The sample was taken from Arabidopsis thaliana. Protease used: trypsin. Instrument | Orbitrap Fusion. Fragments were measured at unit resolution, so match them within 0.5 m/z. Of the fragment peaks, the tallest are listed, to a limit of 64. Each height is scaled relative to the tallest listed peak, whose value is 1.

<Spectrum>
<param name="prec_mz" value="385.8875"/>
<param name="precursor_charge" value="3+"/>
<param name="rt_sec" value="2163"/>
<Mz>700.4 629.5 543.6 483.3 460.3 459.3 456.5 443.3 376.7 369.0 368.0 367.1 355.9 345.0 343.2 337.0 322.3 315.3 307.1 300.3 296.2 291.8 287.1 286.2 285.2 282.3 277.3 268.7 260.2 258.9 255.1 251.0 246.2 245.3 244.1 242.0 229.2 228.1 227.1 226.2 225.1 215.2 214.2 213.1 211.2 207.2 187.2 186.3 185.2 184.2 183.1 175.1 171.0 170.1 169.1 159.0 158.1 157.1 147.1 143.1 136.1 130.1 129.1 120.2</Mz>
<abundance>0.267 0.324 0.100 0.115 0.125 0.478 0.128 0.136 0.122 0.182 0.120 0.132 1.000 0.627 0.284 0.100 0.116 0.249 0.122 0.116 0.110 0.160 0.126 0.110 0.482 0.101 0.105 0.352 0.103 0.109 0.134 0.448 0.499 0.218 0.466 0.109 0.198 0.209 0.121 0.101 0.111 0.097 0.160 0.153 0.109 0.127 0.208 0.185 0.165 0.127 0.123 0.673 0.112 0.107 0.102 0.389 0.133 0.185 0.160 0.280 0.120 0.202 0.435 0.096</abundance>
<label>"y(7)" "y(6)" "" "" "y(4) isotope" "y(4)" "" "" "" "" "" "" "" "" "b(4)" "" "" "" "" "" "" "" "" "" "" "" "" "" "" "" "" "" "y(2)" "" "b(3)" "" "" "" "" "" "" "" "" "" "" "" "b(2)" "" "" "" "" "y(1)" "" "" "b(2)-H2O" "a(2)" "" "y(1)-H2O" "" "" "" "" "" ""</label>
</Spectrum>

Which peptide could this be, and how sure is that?
* DAGVIAGLNVAR - 99%

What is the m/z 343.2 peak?
The annotation at m/z 343.2 is b(4), which stands for the first 4 residues (DAGV), charge 1+.

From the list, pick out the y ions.
y1, y2, y4, y6 and y7.

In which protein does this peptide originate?
Heat shock 70 kDa protein BIP1 (BIP1, Q9LKR3), residues 192 to 203; it is shared, with other genes numbering 4.